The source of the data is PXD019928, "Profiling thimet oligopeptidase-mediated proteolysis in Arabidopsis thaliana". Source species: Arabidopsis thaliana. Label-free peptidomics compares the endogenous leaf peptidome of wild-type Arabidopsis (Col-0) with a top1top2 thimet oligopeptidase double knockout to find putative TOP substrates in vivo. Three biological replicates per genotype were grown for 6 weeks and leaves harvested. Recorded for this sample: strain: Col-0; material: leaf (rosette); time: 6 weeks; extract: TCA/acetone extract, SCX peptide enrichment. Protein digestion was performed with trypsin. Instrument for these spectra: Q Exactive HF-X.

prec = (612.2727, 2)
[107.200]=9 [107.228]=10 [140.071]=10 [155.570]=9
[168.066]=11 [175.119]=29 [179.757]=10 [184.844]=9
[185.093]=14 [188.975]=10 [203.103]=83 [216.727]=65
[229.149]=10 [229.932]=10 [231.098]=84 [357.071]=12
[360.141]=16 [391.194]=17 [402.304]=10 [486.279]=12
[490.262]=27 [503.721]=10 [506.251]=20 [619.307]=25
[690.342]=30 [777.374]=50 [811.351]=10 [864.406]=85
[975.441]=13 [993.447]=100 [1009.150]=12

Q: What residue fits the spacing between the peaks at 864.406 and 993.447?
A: Observed 129.041, residue mass 129.043, matched to glutamate (E).

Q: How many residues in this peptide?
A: Residue count: 11.

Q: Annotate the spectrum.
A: y1 +R (175.119) | y3 +TD (391.194) | y4 +V (490.262) | y5 +E (619.307) | y6 +A (690.342) | y7 +S (777.374) | y8 +S (864.406) | y9 +E (993.447) | b2 +TE (231.098) | b3 +E (360.141) | y9-H2O (975.441) | a2 (203.103)

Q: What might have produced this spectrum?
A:
#1 TEESSAEVTDR, 99%

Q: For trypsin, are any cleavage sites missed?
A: No, none.

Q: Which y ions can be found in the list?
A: y1, y3, y4, y5, y6, y7, y8 and y9.